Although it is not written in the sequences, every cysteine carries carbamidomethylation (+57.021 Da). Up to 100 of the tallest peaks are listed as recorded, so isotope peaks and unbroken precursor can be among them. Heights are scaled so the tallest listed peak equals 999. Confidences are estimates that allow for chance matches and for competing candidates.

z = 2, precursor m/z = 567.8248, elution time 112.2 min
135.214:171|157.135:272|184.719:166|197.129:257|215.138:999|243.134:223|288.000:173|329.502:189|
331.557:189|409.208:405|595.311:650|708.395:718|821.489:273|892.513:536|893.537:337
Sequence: EIALLSVFDK [99%]
Modifications: none; Precursor mass error: +1.6 ppm; Bond coverage: 5 of 9; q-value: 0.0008; Protein match: Bifunctional purine biosynthesis protein ATIC (BV898_04628, A0A1W0X1R4); Measured neutral mass: 1133.635 Da; Order not fixed by the main ion series: E1-I2, S6-V7, F8-K10
Annotation: 215.138 -> a2 | 243.134 -> b2 | 409.208 -> y3 | 595.311 -> y5 | 708.395 -> y6 | 821.489 -> y7 | 892.513 -> y8

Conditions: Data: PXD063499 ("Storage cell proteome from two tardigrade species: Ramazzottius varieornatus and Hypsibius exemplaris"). The study's record names Ramazzottius varieornatus and Hypsibius exemplaris. The protease used was trypsin. Run on Orbitrap Exploris 480, fragmented with HCD.